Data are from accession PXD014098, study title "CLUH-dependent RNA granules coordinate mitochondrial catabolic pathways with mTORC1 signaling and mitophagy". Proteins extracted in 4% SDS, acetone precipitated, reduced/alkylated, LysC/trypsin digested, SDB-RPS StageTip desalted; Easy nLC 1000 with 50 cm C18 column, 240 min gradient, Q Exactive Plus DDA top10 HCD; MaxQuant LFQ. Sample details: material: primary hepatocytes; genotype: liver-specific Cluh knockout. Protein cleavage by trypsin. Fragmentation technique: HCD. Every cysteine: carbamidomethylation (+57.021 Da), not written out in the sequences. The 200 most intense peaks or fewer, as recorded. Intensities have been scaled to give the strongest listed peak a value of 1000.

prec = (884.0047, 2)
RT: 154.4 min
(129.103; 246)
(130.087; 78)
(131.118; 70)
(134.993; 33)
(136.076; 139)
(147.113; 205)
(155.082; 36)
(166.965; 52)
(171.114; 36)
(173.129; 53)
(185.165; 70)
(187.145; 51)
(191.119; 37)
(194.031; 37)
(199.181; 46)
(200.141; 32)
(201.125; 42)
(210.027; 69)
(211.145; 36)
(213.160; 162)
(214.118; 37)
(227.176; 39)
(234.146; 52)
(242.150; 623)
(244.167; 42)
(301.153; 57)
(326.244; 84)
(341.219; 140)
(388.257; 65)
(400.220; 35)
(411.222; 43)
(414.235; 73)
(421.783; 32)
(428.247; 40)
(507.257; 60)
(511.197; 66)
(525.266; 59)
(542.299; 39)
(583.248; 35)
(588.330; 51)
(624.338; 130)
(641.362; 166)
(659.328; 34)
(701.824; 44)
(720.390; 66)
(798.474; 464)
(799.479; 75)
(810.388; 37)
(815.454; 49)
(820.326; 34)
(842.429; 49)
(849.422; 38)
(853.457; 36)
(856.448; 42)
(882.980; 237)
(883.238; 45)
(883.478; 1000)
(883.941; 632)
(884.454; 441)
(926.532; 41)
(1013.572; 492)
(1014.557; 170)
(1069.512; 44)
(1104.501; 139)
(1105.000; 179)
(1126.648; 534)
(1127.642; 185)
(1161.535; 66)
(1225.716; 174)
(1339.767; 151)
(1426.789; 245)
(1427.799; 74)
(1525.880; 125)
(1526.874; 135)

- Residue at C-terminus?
  Lysine, symbol K.

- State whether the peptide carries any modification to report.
  Yes, record deamidation on Q13.

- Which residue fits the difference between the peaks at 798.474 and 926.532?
  gap=128.058; residue=glutamine (Q); residue mass=128.059

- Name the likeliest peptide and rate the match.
  LQVSNVLSQPLAQ[Deamidated]AAVK
Match probability: 95%

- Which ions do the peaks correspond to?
  y(1)-H2O	129.10
y(1)-NH3	130.09
y(1)	147.11
int AV	171.11
int LS-CO	173.13
int VL-CO	185.17
int LS	201.13
int PL	211.15
int VL	213.16
int NV	214.12
b(2)	242.15
int VSN	301.15
b(3)	341.22
y(4)	388.26
int VSNV	400.22
b(4)-NH3	411.22
int SNVL	414.24
b(4)	428.25
b(5)-NH3	525.27
b(5)	542.30
y(6)	588.33
b(6)-NH3	624.34
b(6)	641.36
y(8)	798.47
y(8) isotope	799.48
y(9)	926.53
y(10)	1013.57
y(11)	1126.65
y(11) isotope	1127.64
y(12)	1225.72
y(13)	1339.77
y(14)	1426.79
y(14) isotope	1427.80

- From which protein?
  Dolichyl-diphosphooligosaccharide--protein glycosyltransferase subunit 2 (Rpn2, Q9DBG6), residues 290 to 306.

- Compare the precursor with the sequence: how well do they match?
  Theoretical m/z = 884.0042, thus error = +0.6 ppm.

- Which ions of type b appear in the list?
  b2, b3, b4, b5 and b6.

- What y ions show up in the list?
  y1, y4, y6, y8, y9, y10, y11, y12, y13 and y14.